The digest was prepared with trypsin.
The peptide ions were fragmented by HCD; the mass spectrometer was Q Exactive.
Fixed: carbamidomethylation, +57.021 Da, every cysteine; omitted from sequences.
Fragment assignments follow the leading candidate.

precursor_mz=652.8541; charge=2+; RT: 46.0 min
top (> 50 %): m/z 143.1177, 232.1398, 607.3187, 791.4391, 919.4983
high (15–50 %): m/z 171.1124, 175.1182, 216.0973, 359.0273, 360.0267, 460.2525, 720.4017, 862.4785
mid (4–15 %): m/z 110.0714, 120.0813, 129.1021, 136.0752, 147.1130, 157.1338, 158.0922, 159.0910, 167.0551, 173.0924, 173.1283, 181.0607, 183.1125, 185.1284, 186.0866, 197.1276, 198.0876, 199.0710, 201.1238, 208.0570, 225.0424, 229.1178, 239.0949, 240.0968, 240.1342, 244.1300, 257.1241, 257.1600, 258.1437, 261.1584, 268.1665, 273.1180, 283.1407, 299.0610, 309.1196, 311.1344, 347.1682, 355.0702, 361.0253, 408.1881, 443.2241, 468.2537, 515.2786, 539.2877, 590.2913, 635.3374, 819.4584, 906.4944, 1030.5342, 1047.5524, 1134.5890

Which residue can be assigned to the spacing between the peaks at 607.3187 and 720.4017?
The step is 113.0830; leucine or isoleucine (L/I) has residue mass 113.0841 and matches it.

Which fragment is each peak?
mz,ion
175.1182,y1+
232.1398,y2+
347.1682,y3+
460.2525,y4+
607.3187,y5+
720.4017,y6+
791.4391,y7+
862.4785,y8+
919.4983,y9+
1047.5524,y10+
1134.5890,y11+
171.1124,b2+
258.1437,b3+
443.2241,b5+
158.0922,y1-NH3+
590.2913,y5-NH3+
1030.5342,y10-NH3+
515.2786,y10-H2O++
240.1342,b3-H2O+
143.1177,a2+
157.1338,internal AL-CO
173.1283,internal LS-CO
183.1125,internal LS-H2O
185.1284,internal AL
186.0866,internal QG
198.0876,internal SQ-H2O
201.1238,internal LS
216.0973,internal SQ
229.1178,internal LD
257.1241,internal QGA
261.1584,internal LF
273.1180,internal SQG
120.0813,imm. F

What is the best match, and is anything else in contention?
GLSQGAALFLDGR
ID confidence: 0.99